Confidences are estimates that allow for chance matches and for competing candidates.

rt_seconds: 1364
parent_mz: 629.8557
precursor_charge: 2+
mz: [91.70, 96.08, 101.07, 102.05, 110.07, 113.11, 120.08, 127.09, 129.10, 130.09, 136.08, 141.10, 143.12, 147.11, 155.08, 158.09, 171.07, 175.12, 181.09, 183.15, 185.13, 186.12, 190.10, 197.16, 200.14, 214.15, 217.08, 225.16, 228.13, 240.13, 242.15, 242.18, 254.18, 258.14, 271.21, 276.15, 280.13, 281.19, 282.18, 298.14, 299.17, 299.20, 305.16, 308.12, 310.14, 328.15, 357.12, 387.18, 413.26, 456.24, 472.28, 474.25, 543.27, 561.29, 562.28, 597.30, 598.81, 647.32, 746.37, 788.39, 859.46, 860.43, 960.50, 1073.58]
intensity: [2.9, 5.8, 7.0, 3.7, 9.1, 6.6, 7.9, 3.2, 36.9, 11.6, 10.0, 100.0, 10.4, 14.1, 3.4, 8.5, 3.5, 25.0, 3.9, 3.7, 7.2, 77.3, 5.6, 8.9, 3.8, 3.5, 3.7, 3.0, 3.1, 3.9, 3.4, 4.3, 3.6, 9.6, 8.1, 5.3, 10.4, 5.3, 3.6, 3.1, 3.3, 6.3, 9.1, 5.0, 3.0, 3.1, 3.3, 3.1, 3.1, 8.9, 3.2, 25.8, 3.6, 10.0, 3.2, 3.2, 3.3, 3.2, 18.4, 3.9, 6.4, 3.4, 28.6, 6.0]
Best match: [Carbamidomethyl]-KITIGQSPTEK (confidence 85%) / anything else (confidence 15%)
Modifications: carbamidomethylation on the N-terminus
Monoisotopic mass: 1257.6929 Da
Intensity explained: 47%
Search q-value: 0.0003
Residues the ladder does not order: G5-Q6, P8-T9
Identified fragments:
147.11	y1
276.15	y2
474.25	y4
561.29	y5
746.37	y7
859.46	y8
960.50	y9
1073.58	y10
186.12	b1
299.20	b2
129.10	y1-H2O
130.09	y1-NH3
258.14	y2-H2O
456.24	y4-H2O
281.19	b2-H2O
282.18	b2-NH3
271.21	a2
299.17	int. IGQ
101.07	Q immonium
102.05	E immonium

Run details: Recorded for this sample: genotype: wild type. Protease for the digest: trypsin. MS2 fragmentation method: HCD.